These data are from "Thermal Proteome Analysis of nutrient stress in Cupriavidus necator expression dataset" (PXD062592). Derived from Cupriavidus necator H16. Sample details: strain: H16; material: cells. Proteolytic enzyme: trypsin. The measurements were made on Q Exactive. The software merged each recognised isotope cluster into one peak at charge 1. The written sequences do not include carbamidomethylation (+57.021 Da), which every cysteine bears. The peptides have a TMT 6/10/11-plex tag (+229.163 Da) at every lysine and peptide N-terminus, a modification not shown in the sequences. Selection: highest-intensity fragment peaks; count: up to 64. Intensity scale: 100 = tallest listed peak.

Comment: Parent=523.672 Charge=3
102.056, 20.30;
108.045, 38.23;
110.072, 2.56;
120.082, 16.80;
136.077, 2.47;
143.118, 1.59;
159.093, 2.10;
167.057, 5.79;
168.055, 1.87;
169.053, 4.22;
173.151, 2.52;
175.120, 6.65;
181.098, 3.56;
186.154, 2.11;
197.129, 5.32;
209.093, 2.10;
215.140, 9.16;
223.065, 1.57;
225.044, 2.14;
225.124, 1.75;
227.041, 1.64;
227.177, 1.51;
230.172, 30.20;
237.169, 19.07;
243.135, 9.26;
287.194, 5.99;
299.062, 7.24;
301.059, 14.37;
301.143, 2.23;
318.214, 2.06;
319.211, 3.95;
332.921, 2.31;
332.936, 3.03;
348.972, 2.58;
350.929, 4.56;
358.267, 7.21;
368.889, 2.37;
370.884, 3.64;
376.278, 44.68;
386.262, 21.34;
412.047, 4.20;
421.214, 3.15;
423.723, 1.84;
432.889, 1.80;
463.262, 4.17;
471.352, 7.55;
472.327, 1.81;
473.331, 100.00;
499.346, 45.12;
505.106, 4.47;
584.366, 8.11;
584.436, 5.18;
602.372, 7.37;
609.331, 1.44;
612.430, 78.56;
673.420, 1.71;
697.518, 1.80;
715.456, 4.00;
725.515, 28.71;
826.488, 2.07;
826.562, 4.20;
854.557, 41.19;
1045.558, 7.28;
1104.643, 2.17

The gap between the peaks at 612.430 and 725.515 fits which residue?
A residue mass of 113.084, that of leucine or isoleucine (L/I), matches the observed gap of 113.085.

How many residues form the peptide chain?
Residues: 10.

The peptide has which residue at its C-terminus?
Lysine, i.e. K.

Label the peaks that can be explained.
y1 +K (376.278); y2 +P (473.331); y2++ (237.169); y3 +E (602.372); y4 +L (715.456); b1 +G (287.194); b2 +V (386.262); b3 +I (499.346); b4 +L (612.430); b5 +I (725.515); b6 +E (854.557); y3-H2O (584.366); y5-H2O (826.488); a2 (358.267); a3 (471.352); a4 (584.436); a5 (697.518); a6 (826.562); int. IE-CO (215.140); int. IE-H2O (225.124); int. IL (227.177); int. IE (243.135); Imm-E (102.056); cleaved tag (230.172)

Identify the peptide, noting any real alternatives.
1. GVILIELEPK | 0.99

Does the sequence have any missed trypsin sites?
None.

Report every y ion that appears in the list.
y1, y2, y3 and y4.

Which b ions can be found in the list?
b1, b2, b3, b4, b5 and b6.

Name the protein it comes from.
DNA topoisomerase 4 subunit A (parC, Q0K8C4), residues 701 to 710.